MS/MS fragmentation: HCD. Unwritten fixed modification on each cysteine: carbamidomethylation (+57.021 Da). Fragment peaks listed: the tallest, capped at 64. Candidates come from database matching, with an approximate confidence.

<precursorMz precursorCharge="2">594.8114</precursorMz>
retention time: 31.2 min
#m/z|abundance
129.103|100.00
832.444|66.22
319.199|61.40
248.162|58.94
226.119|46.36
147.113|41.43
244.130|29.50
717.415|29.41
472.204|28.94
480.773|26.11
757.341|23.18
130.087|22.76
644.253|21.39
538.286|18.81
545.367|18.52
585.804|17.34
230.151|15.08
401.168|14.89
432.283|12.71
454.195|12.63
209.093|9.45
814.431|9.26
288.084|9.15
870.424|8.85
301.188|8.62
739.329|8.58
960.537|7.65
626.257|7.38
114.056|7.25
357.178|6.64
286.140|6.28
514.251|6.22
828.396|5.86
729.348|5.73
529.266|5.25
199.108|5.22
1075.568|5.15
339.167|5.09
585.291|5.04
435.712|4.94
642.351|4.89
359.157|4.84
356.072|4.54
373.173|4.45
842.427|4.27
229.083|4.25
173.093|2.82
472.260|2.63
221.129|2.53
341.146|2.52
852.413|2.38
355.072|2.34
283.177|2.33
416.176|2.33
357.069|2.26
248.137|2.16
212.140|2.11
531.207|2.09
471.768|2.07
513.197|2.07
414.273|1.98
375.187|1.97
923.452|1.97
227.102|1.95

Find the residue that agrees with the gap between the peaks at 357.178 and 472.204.
The distance between the peaks is 115.026, which fits the residue mass of aspartate (D), 115.027.

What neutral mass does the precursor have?
1187.608 Da, which is the difference m/z − 1.00728 multiplied by 2.

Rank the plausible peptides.
[Acetyl]-ADKDGDLIATK - 99%

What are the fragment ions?
y1 +K (147.113), y2 +T (248.162), y3 +A (319.199), y4 +I (432.283), y5 +L (545.367), y7 +GD (717.415), y8 +D (832.444), y9 +K (960.537), y9++ (480.773), y10 +D (1075.568), y10++ (538.286), b1 +[Acetyl]-A (114.056), b2 +D (229.083), b3 +K (357.178), b4 +D (472.204), b6 +GD (644.253), b7 +L (757.341), b8 +I (870.424), b8++ (435.712), y1-H2O (129.103), y1-NH3 (130.087), y2-H2O (230.151), y3-H2O (301.188), y4-H2O (414.273), y8-H2O (814.431), y9-H2O++ (471.768), y9-NH3++ (472.260), b3-H2O (339.167), b4-H2O (454.195), b7-H2O (739.329), b8-H2O (852.413), b9-H2O (923.452), a7 (729.348), a8 (842.427), prec-H2O++ (585.804), internal AT (173.093), internal DK (244.130), internal GDL (286.140), internal DGD (288.084), internal DKD (359.157), internal DGDL (401.168), internal DKDG (416.176)

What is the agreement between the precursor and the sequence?
Calculated m/z 594.8090 implies an error of +4.1 ppm.

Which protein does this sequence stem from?
Calumenin (CALU, O43852), residues 163 to 173.